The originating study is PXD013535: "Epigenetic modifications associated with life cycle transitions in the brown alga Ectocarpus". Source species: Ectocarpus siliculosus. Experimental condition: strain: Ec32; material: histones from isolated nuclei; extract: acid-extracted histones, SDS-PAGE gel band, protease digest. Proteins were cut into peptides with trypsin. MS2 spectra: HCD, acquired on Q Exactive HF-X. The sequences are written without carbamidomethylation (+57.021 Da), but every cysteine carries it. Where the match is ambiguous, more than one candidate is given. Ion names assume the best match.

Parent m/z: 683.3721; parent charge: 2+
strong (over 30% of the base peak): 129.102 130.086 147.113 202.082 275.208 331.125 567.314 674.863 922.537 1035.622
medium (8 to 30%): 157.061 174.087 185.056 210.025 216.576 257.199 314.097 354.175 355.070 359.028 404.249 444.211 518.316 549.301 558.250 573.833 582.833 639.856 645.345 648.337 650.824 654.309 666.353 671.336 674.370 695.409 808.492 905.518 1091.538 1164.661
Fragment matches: y1 +K 147.113 | y2 +K 275.208 | y3 +E 404.249 | y4 +Y 567.314 | y5 +K 695.409 | y6 +L 808.492 | y7 +N 922.537 | y8 +L 1035.622 | y8^2 518.316 | y9 +E 1164.661 | y9^2 582.833 | y10^2 +N 639.856 | b2 +SN 202.082 | b3 +E 331.125 | b4 +L 444.211 | b5 +N 558.250 | b6 +L 671.336 | b9 +KYE 1091.538 | y1-H2O 129.102 | y1-NH3 130.086 | y2-H2O 257.199 | y4-H2O 549.301 | y9-H2O^2 573.833 | b2-NH3 185.056 | b3-NH3 314.097 | b6-NH3 654.309 | a2 174.087 | parent-H2O^2 674.370 | parent-NH3^2 674.863
Candidates:
  SNELNLKYEKK	0.99
Modified residues: none
Calculated mass: 1364.7300 Da
Error: -0.2 ppm
Share of listed intensity explained: 84%
Bond coverage: 10 of 10
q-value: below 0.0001
Species: Ectocarpus siliculosus
Order not shown by the fragments: none